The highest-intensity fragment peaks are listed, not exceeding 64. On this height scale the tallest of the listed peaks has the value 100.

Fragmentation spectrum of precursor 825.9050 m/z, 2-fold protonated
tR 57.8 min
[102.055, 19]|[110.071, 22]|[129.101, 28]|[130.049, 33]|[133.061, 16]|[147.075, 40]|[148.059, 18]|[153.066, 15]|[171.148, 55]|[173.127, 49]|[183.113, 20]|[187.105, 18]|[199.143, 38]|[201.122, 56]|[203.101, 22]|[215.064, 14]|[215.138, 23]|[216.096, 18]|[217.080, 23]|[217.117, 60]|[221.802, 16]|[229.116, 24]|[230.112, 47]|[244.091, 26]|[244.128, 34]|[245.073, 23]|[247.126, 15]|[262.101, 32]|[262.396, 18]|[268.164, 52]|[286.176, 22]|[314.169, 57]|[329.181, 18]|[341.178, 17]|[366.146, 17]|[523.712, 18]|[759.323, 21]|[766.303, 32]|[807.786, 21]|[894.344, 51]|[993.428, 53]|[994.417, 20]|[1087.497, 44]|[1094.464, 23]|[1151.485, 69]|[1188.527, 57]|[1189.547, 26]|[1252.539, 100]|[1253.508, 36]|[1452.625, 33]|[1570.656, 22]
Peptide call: VVSITGTVQAEDM[+15.9949]ER [0.99]
Bond coverage: 8 of 14
Protein: Cyclase (GXM18_00040, A0ABX6J5C7)
Residues the ladder does not order: A10-R15
Identified fragments: 102.055 = imm. E, 171.148 = a2, 199.143 = b2, 268.164 = b3-H2O, 286.176 = b3, 329.181 = internal TVQ, 766.303 = y6, 894.344 = y7, 993.428 = y8, 1087.497 = y10-CH4SO, 1094.464 = y9, 1151.485 = y10, 1252.539 = y11

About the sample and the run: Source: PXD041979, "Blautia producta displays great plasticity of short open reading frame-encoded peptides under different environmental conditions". Sample: Blautia producta ATCC 27340 = DSM 2950. Experimental condition: strain: DSM 2950; genome: CP039126; material: cells; time: exponential phase; medium: YCFA; extract: low-molecular-weight fraction, basic depletion (ACN/TEAB). Digested with trypsin. The experiment used HCD for fragmentation.